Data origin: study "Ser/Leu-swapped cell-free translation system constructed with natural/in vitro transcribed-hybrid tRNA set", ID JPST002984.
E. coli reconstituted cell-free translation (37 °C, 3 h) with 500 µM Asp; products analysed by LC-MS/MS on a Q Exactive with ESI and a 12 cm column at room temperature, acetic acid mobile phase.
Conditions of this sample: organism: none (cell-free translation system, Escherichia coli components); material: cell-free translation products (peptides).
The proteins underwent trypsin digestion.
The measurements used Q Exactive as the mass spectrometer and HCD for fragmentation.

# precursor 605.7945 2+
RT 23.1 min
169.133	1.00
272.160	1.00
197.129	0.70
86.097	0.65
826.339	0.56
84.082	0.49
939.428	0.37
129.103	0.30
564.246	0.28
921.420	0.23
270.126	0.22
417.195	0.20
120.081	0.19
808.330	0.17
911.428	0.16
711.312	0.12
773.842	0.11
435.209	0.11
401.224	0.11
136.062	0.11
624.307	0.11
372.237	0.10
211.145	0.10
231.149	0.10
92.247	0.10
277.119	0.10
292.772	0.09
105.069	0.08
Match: (+26)-M(ox)KFDFDLPVG
Estimated confidence: tentative
Peak labels:
272.16 → y3 +PVG
564.25 → b4
711.31 → b5 +F
826.34 → b6 +D
939.43 → b7 +L
808.33 → b6-H2O
921.42 → b7-H2O
911.43 → a7
169.13 → PV-CO internal
197.13 → PV internal
211.15 → LP internal
84.08 → K-NH3 immonium
86.10 → L/I immonium
120.08 → F immonium